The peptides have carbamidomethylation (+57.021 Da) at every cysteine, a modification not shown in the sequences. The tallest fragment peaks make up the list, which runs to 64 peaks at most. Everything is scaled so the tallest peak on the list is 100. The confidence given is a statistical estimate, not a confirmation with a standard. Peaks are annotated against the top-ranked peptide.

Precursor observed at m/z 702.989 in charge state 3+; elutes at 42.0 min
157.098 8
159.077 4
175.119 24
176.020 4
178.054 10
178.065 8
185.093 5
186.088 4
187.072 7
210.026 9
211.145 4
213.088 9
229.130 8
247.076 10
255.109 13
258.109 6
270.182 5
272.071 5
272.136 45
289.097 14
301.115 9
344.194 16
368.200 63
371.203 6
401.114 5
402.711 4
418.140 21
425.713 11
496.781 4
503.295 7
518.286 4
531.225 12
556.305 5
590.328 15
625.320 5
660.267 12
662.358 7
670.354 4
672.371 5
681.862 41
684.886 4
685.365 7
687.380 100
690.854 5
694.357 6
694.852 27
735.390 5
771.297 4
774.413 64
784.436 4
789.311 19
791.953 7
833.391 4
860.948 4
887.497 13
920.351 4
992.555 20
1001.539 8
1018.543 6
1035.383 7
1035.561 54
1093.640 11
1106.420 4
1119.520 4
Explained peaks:
157.10 internal SP-CO
159.08 internal DA-CO
175.12 y1
185.09 internal SP
186.09 internal AN
187.07 internal DA
247.08 internal MD
258.11 internal QE
272.07 b2-NH3
289.10 b2
301.12 internal DAN
344.19 y6^2
401.11 b3-NH3
418.14 b3
503.30 y4
531.23 b4
590.33 y5
660.27 b5
670.35 y6-NH3
687.38 y6
771.30 b6-H2O
774.41 y7
789.31 b6
887.50 y8
920.35 b7
1001.54 y9
1035.38 b8
1106.42 b9
Best candidate: CQELEEMDANLSPSSLQR, probability 99%
Modifications: only the fixed ones | Cleavages seen: 14 of 17 | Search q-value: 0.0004 | Taxon: Candidatus Nitrospira | Residues whose order the peaks leave open: C1-Q2, S15-Q17

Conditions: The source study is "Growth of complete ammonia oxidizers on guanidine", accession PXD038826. Sampled organism(s): Candidatus Nitrospira inopinata. Enzyme used for proteolysis: trypsin. How were the spectra acquired? On Q Exactive HF, using HCD.